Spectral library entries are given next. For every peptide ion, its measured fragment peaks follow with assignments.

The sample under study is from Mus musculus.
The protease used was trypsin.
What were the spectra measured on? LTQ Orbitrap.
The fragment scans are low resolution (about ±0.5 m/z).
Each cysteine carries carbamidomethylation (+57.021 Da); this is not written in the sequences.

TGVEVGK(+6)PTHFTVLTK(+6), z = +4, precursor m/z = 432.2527
• 158.37   0.17
• 175.20   0.17
• 245.26   0.11
• 263.38   0.09
• 338.16   0.08
• 357.47   0.16
• 363.17   0.11
• 365.56   0.09
• 387.55   0.15
• 396.62   0.11
• 397.48   0.10
• 402.39   0.21
• 414.20   0.47
• 415.28   0.51
• 420.00   0.25
• 423.63   0.69
• 424.27   0.18
• 447.22   0.24
• 448.33   0.10
• 477.22   0.10 [y8²⁺]
• 478.46   0.13
• 484.53   0.39
• 485.28   0.13
• 490.71   0.55 [y13³⁺]
• 507.08   0.12 [b10²⁺]
• 516.90   0.17
• 517.70   0.38
• 523.48   1.00 [y14³⁺]
• 524.43   0.21
• 525.59   0.27 [y9²⁺ or b15³⁺]
• 536.33   0.28
• 542.37   0.83 [y15³⁺]
• 543.00   0.88
• 621.25   0.20 [y11²⁺]
• 650.60   0.15
• 670.35   0.33 [y12²⁺]
• 671.39   0.12
• 714.64   0.10 [y6]
• 727.24   0.17
• 735.46   0.09
How sure: 0.95